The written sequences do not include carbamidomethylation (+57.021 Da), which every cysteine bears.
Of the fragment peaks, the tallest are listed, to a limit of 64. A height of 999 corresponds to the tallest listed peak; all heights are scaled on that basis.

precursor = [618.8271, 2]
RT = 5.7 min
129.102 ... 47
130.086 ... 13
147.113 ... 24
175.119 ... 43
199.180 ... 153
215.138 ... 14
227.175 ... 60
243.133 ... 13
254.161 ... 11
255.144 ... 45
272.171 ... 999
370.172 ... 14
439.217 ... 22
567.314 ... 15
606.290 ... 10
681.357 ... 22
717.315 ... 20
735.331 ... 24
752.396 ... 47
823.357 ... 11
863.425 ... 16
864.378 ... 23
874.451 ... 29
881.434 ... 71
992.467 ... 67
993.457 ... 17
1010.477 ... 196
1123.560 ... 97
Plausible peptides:
1. LLEEANKYEK (almost certain)
Molecular formula: C55H89N13O19
Monoisotopic mass: 1235.6398 Da
Bonds covered: 8 of 9
Order not fixed by the main ion series: Y8-E9
Peak labels:
y1-H2O+: 129.102
y1-NH3+: 130.086
y1+: 147.113
a2+: 199.180
b2+: 227.175
y3+: 439.217
y4+: 567.314
y5+: 681.357
y6+: 752.396
y7-H2O+: 863.425
y7+: 881.434
y8-H2O+: 992.467
y8-NH3+: 993.457
y8+: 1010.477
y9+: 1123.560

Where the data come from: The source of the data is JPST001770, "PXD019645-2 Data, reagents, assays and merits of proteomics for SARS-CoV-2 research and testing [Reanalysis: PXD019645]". Digestion: trypsin. The data come from Orbitrap Fusion Lumos.